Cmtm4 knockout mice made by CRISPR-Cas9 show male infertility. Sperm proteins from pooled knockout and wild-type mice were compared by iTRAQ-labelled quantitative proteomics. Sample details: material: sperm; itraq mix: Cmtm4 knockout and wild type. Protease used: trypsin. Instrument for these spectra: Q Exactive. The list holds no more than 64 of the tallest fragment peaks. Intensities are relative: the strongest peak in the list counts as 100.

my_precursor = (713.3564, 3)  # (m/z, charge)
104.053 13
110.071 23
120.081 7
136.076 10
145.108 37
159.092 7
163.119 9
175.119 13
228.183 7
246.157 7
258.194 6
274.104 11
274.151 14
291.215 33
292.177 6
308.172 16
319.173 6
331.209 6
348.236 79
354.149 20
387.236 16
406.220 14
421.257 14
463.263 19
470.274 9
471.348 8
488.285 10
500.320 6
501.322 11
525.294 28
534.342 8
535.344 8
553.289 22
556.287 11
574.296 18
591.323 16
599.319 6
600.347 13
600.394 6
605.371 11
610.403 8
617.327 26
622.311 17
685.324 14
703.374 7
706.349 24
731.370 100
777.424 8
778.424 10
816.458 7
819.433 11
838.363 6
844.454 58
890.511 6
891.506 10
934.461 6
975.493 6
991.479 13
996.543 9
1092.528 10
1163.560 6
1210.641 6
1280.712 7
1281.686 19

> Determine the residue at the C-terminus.
K (lysine).

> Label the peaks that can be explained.
291.22,y1 +K[+144.1021]
348.24,y2 +G
463.26,y3 +D
591.32,y4 +Q
706.35,y5 +D
819.43,y6 +L
934.46,y7 +D
991.48,y8 +G
1092.53,y9 +T
1163.56,y10 +A
622.31,y16+++
274.15,b1 +[+144.1021]-E
387.24,b2 +I
488.29,b3 +T
617.33,b4 +E
731.37,b5 +N
844.45,b6 +L
975.49,b7 +M
331.21,y2-NH3
574.30,y4-NH3
470.27,b3-H2O
599.32,b4-H2O
246.16,a1
703.37,a5
816.46,a6
274.10,int TGD
104.05,immonium M
145.11,cleaved tag

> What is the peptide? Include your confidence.
[+144.1021]-EITENLMATGDLDQDGK[+144.1021], probability 99%